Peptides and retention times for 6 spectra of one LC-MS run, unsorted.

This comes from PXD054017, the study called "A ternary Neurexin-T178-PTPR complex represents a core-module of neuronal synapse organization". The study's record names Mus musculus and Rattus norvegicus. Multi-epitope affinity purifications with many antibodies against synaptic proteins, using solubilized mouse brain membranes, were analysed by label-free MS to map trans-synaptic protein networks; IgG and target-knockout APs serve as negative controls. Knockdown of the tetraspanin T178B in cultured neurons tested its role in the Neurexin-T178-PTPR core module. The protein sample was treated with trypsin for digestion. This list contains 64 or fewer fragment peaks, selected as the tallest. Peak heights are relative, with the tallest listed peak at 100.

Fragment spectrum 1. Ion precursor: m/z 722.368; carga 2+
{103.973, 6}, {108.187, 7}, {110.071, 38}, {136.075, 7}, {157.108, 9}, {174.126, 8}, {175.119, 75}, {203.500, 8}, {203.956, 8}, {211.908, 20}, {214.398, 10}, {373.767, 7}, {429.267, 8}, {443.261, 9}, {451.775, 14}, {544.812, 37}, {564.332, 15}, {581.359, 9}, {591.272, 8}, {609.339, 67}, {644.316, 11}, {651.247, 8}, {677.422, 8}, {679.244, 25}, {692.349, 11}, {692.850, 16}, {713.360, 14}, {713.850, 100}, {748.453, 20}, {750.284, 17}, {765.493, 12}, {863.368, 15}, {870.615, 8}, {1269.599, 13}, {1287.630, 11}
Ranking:
#1 (-17.03)-QDEWHALHLRR - 0.99
Fragment ions:
110.071 H immonium
157.108 y1-H2O
175.119 y1
443.261 y7-NH3(2+)
451.775 y7(2+)
544.812 y8(2+)
564.332 y4-NH3
581.359 y4
609.339 y9(2+)
651.247 a5
677.422 y5-NH3
679.244 b5
713.360 precursor-H2O(2+)
713.850 precursor-NH3(2+)
748.453 y6-NH3
750.284 b6
765.493 y6
863.368 b7
1269.599 b10
RT: 43.9 min

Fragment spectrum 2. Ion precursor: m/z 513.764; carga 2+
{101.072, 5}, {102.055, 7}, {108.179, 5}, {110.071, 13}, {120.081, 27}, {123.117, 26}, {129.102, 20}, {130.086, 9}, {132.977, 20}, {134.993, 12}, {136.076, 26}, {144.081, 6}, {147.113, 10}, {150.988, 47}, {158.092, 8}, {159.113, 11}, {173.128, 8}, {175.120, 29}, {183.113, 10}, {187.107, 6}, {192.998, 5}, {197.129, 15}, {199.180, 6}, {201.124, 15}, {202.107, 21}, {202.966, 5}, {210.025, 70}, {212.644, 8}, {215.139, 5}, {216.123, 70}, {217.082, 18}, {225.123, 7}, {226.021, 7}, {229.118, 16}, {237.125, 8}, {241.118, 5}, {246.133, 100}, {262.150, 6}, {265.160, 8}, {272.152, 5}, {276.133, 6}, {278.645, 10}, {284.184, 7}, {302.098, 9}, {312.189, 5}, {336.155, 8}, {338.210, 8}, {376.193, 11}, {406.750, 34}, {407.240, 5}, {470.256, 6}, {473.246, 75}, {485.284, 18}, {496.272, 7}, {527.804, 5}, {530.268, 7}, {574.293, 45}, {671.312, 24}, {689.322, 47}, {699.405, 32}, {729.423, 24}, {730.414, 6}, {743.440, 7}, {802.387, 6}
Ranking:
#1 (-17.03)-QLLDTPNSR - 0.99
Fragment ions:
101.072 Q immonium
158.092 y1-NH3
175.120 y1
197.129 a2
225.123 b2
237.125 y4(2+)
262.150 y2
278.645 y5-H2O(2+)
336.155 y6-H2O(2+)
338.210 b3
376.193 y3
473.246 y4
574.293 y5
671.312 y6-H2O
689.322 y6
RT: 45.0 min

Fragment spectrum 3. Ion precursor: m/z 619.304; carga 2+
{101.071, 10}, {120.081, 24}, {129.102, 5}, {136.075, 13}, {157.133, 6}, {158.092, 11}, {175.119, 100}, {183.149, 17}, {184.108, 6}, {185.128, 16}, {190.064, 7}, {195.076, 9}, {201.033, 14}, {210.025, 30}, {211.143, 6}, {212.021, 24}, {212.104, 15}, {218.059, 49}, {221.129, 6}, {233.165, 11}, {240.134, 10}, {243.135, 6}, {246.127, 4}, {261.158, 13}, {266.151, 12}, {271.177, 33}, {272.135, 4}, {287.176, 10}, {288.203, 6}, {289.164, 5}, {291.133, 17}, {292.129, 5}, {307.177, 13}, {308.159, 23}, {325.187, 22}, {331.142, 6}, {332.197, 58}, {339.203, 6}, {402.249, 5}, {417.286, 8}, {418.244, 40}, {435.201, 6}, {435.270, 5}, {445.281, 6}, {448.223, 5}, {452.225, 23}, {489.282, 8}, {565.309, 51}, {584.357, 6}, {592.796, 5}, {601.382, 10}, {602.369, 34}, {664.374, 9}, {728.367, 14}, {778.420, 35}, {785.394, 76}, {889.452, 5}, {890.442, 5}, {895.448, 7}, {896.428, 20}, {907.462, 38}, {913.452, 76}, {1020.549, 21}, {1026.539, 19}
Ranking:
#1 GC(+57.02)IENVIYNR - 0.99
Fragment ions:
136.075 Y immonium
158.092 y1-NH3
175.119 y1
190.064 a2
218.059 b2
272.135 y2-NH3
289.164 y2
331.142 b3
435.201 y3-NH3
452.225 y3
565.309 y4
664.374 y5
778.420 y6
889.452 y7-H2O
890.442 y7-NH3
907.462 y7
1020.549 y8
Likely co-fragmented peptide: NPLQGYYQVR/2 at m/z 619.32, with b2 212.104, b3 325.187, y3 402.249, y6 785.394, y7 913.452, y8 1026.539
RT: 44.9 min

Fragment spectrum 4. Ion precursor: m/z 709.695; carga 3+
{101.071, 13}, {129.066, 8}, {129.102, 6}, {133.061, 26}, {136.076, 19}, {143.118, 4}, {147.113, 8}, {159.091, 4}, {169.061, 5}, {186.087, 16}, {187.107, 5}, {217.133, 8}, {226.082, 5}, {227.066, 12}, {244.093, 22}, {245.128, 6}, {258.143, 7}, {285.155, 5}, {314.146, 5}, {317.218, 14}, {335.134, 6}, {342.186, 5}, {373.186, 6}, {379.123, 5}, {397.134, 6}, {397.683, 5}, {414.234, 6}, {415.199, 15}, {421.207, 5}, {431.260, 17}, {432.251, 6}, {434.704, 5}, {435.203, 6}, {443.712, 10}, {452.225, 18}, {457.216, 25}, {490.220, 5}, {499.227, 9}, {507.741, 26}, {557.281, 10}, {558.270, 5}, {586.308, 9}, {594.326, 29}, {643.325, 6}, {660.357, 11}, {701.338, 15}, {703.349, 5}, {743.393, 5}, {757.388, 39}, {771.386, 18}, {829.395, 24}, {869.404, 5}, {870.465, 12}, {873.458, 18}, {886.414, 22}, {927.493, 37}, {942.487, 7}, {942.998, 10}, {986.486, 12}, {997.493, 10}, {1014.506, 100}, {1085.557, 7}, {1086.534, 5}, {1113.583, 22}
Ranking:
#1 DQGRPFQGQVSGLYYNGLK - 0.99
Fragment ions:
101.071 Q immonium
129.102 y1-H2O
136.076 Y immonium
147.113 y1
186.087 internal QG
187.107 internal VS
217.133 internal PF-CO
226.082 b2-H2O
227.066 b2-NH3
244.093 b2
245.128 internal PF
258.143 internal SGL
285.155 internal GQV
314.146 internal QGQ
317.218 y3
335.134 internal YNG
342.186 internal QGR
373.186 internal PFQ
414.234 y4-NH3
415.199 b7(2+)
421.207 internal SGLY
431.260 y4
434.704 b8-H2O(2+)
435.203 b8-NH3(2+)
443.712 b8(2+)
457.216 b4
499.227 b9-NH3(2+)
507.741 b9(2+)
557.281 b10(2+)
558.270 internal PFQGQ
594.326 y5
701.338 b6
757.388 y6
829.395 b7
870.465 y7
886.414 b8
927.493 y8
942.487 y17(2+)
997.493 y9-NH3
1113.583 y10
RT: 54.0 min

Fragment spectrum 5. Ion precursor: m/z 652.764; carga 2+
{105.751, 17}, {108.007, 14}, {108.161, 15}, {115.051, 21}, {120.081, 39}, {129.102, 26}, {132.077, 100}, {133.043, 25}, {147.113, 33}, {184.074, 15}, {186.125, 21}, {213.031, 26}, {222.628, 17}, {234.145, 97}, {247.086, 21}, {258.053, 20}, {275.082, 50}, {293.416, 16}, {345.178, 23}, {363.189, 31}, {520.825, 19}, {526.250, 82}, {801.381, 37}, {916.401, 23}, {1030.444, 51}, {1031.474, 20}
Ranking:
#1 NC(+57.02)NDFQYESK - 0.99
Fragment ions:
120.081 F immonium
129.102 y1-H2O
133.043 C(cam) immonium
147.113 y1
234.145 y2
247.086 a2
258.053 b2-NH3
275.082 b2
345.178 y3-H2O
363.189 y3
526.250 y4
801.381 y6
916.401 y7
1030.444 y8
RT: 29.3 min

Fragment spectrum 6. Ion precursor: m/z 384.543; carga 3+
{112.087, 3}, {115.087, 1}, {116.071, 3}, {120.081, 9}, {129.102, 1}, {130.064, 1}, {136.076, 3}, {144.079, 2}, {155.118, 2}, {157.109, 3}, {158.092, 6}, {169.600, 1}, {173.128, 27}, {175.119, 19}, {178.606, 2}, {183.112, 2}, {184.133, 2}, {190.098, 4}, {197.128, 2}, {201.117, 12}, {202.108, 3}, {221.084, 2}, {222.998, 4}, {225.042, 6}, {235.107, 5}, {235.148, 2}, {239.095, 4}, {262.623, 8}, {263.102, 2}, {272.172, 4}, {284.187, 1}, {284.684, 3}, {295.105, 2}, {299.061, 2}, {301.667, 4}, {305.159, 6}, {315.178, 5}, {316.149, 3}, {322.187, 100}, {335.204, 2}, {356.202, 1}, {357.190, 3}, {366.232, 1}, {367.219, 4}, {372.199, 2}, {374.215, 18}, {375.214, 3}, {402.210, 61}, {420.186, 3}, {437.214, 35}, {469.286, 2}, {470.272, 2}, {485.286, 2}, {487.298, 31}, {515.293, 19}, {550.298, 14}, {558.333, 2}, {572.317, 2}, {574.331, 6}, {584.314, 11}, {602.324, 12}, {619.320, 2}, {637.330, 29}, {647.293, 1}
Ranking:
#1 RTGSISLDFR - 0.99
Fragment ions:
112.087 R-NH3 immonium
120.081 F immonium
157.109 y1-H2O
158.092 b3(2+)
175.119 y1
235.107 internal DF-CO
263.102 internal DF
301.667 b6(2+)
305.159 y2-NH3
315.178 b3
316.149 internal SLD
322.187 y2
374.215 a4
402.210 b4
420.186 y3-NH3
437.214 y3
487.298 a5
515.293 b5
550.298 y4
574.331 a6
584.314 b6-H2O
602.324 b6
619.320 y5-H2O
637.330 y5
RT: 43.8 min